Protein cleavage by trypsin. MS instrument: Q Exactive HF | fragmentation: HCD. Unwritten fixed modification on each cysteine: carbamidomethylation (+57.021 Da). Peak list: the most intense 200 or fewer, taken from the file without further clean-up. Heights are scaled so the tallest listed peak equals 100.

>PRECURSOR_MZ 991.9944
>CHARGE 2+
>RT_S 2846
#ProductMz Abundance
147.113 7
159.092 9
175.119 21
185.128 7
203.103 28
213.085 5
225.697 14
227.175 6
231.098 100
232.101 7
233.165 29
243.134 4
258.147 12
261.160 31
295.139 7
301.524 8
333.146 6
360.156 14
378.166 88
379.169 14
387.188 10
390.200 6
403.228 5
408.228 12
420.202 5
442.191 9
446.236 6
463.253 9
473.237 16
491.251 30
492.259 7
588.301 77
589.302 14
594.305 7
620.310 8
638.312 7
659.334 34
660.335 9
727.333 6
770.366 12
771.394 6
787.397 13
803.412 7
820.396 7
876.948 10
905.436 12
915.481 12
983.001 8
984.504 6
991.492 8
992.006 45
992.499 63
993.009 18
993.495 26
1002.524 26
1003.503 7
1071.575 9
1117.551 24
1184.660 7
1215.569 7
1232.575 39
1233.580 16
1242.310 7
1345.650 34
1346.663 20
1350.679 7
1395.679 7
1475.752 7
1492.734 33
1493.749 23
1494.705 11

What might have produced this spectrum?
TEFLFLDDSKQAPSQEK
Confidence in the match: near certain, 99%

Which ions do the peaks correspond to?
147.113: y1 +K, 588.301: y5, 659.334: y6 +A, 787.397: y7 +Q, 915.481: y8 +K, 1002.524: y9 +S, 1117.551: y10 +D, 1232.575: y11 +D, 1345.650: y12 +L, 803.412: y14++ +LF, 876.948: y15++ +F, 231.098: b2 +TE, 378.166: b3 +F, 491.251: b4 +L, 638.312: b5 +F, 1395.679: b12, 1492.734: b13 +P, 258.147: y2-H2O, 387.188: y3-NH3, 770.366: y7-NH3, 984.504: y9-H2O, 213.085: b2-H2O, 360.156: b3-H2O, 473.237: b4-H2O, 620.310: b5-H2O, 203.103: a2, 463.253: a4, 233.165: internal FL-CO, 261.160: internal FL, 390.200: internal EFL, 408.228: internal FLF, 442.191: internal PSQE, 232.101: b2 isotope, 379.169: b3 isotope, 492.259: b4 isotope, 589.302: y5 isotope, 660.335: y6 isotope, 1233.580: y11 isotope, 1346.663: y12 isotope, 1493.749: b13 isotope

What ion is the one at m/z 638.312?
Peak at m/z 638.312, assigned b5: the first 5 residues (TEFLF), charge 1+.

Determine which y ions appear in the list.
y1, y5, y6, y7, y8, y9, y10, y11, y12, y14 and y15.

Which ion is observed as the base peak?
The signal at m/z 231.098 corresponds to b2, namely the first 2 residues (TE), charge 1+.

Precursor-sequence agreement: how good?
That is an error of +5.5 ppm, since the calculated m/z is 991.9889.